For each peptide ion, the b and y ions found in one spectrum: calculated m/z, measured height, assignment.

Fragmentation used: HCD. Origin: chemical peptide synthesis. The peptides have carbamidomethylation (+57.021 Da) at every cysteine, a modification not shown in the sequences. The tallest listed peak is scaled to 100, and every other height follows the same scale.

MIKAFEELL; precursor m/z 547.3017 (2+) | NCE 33
• [132.102, 81%] "y1"
• [245.132, 12%] "b2"
• [245.186, 42%] "y2"
• [360.691, 5%] "b6 2+"
• [373.227, 7%] "b3"
• [374.229, 3%] "y3"
• [425.212, 10%] "b7 2+"
• [444.264, 17%] "b4"
• [591.332, 11%] "b5"
• [720.375, 26%] "b6"
• [721.377, 8%] "y6"
• [849.417, 100%] "b7"
• [962.502, 20%] "b8"

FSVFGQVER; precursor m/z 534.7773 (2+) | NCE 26
• [175.119, 3%] "y1"
• [235.108, 24%] "b2"
• [304.162, 4%] "y2"
• [334.176, 9%] "b3"
• [368.193, 5%] "y6 2+"
• [403.230, 5%] "y3"
• [417.727, 9%] "y7 2+"
• [481.245, 2%] "b4"
• [531.289, 7%] "y4"
• [588.310, 58%] "y5"
• [735.378, 100%] "y6"
• [834.447, 39%] "y7"
• [921.479, 23%] "y8"

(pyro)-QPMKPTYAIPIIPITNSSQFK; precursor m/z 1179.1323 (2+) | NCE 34
• [147.113, 11%] "y1"
• [209.092, 7%] "b2"
• [294.181, 19%] "y2"
• [340.133, 9%] "b3"
• [422.240, 7%] "y3"
• [468.228, 9%] "b4"
• [509.272, 13%] "y4"
• [565.280, 14%] "b5"
• [596.304, 16%] "y5"
• [666.328, 9%] "b6"
• [710.347, 25%] "y6"
• [811.394, 30%] "y7"
• [829.391, 8%] "b7"
• [900.428, 12%] "b8"
• [924.479, 4%] "y8"
• [968.516, 7%] "b18 2+"
• [1013.512, 22%] "b9"
• [1021.531, 100%] "y9"
• [1134.615, 14%] "y10"
• [1223.649, 7%] "b11"
• [1336.733, 8%] "b12"
• [1344.752, 50%] "y12"
• [1457.836, 6%] "y13"

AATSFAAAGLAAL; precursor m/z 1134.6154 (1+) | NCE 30
• [143.081, 13%] "b2"
• [244.129, 19%] "b3"
• [274.176, 9%] "y3"
• [478.230, 47%] "b5"
• [549.267, 100%] "b6"
• [620.304, 71%] "b7"
• [691.341, 41%] "b8"
• [748.362, 88%] "b9"
• [861.446, 53%] "b10"
• [932.484, 26%] "b11"
• [1003.521, 7%] "b12"

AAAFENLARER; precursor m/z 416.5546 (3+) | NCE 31
• [143.081, 22%] "b2"
• [175.119, 19%] "y1"
• [214.119, 3%] "b3"
• [304.162, 2%] "y2"
• [322.696, 2%] "y5 2+"
• [379.717, 13%] "y6 2+"
• [444.238, 21%] "y7 2+"
• [517.773, 50%] "y8 2+"
• [531.300, 2%] "y4"
• [553.291, 100%] "y9 2+"
• [588.810, 28%] "y10 2+"
• [887.469, 1%] "y7"

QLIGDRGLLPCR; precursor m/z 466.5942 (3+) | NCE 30
• [175.119, 6%] "y1"
• [216.605, 6%] "y3 2+"
• [242.150, 3%] "b2"
• [335.150, 2%] "y2"
• [432.202, 34%] "y3"
• [436.250, 14%] "y7 2+"
• [493.764, 4%] "y8 2+"
• [522.274, 86%] "y9 2+"
• [545.286, 6%] "y4"
• [578.816, 100%] "y10 2+"
• [635.358, 11%] "y11 2+"
• [715.392, 5%] "y6"

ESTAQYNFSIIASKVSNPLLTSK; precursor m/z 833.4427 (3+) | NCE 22
• [147.113, 3%] "y1"
• [217.082, 3%] "b2"
• [318.130, 2%] "b3"
• [389.167, 6%] "b4"
• [517.225, 3%] "b5"
• [587.346, 3%] "y11 2+"
• [622.864, 2%] "y12 2+"
• [679.406, 5%] "y13 2+"
• [779.464, 7%] "y15 2+"
• [852.998, 11%] "y16 2+"
• [910.020, 46%] "y17 2+"
• [991.552, 100%] "y18 2+"
• [1055.581, 59%] "y19 2+"
• [1091.099, 17%] "y20 2+"
• [1141.623, 13%] "y21 2+"

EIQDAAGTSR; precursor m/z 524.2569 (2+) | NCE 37
• [175.119, 12%] "y1"
• [243.134, 7%] "b2"
• [262.151, 10%] "y2"
• [363.199, 9%] "y3"
• [371.193, 1%] "b3"
• [403.194, 7%] "y8 2+"
• [420.220, 77%] "y4"
• [486.219, 2%] "b4"
• [491.257, 75%] "y5"
• [562.294, 86%] "y6"
• [677.321, 100%] "y7"
• [805.380, 75%] "y8"

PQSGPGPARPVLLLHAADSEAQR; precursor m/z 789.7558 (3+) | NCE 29
• [175.119, 11%] "y1"
• [226.119, 51%] "b2"
• [313.151, 12%] "b3"
• [370.172, 9%] "b4"
• [374.215, 12%] "y3"
• [492.728, 75%] "y9 2+"
• [522.783, 5%] "b11 2+"
• [549.270, 17%] "y10 2+"
• [579.325, 24%] "b12 2+"
• [590.289, 44%] "y5"
• [605.812, 5%] "y11 2+"
• [635.867, 44%] "b13 2+"
• [692.409, 24%] "b14 2+"
• [705.316, 20%] "y6"
• [760.938, 44%] "b15 2+"
• [776.353, 72%] "y7"
• [796.457, 31%] "b16 2+"
• [831.976, 11%] "b17 2+"
• [847.390, 100%] "y8"
• [889.489, 11%] "b18 2+"
• [922.510, 5%] "y17 2+"
• [984.449, 64%] "y9"
• [997.526, 4%] "b20 2+"
• [999.548, 25%] "y19 2+"
• [1028.058, 21%] "y20 2+"
• [1044.558, 5%] "b11"
• [1071.574, 75%] "y21 2+"
• [1097.533, 13%] "y10"
• [1135.604, 7%] "y22 2+"
• [1157.643, 5%] "b12"
• [1270.727, 15%] "b13"
• [1383.811, 36%] "b14"

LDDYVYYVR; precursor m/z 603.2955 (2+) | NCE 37
• [175.119, 39%] "y1"
• [229.118, 36%] "b2"
• [274.187, 11%] "y2"
• [344.145, 62%] "b3"
• [437.251, 25%] "y3"
• [507.209, 3%] "b4"
• [600.314, 100%] "y4"
• [699.382, 73%] "y5"
• [862.446, 57%] "y6"
• [977.473, 64%] "y7"
• [1092.500, 45%] "y8"

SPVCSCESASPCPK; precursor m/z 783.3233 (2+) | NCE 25
• [147.113, 4%] "y1"
• [185.092, 32%] "b2"
• [244.166, 37%] "y2"
• [284.160, 56%] "b3"
• [404.196, 4%] "y3"
• [444.191, 36%] "b4"
• [501.249, 42%] "y4"
• [518.215, 4%] "y9 2+"
• [531.223, 15%] "b5"
• [588.281, 36%] "y5"
• [641.747, 32%] "y11 2+"
• [659.318, 15%] "y6"
• [691.281, 18%] "y12 2+"
• [739.807, 47%] "y13 2+"
• [746.350, 27%] "y7"
• [820.296, 14%] "b7"
• [875.393, 23%] "y8"
• [907.328, 4%] "b8"
• [978.366, 12%] "b9"
• [1035.423, 43%] "y9"
• [1065.398, 20%] "b10"
• [1122.455, 84%] "y10"
• [1282.486, 100%] "y11"
• [1322.481, 14%] "b12"
• [1381.554, 27%] "y12"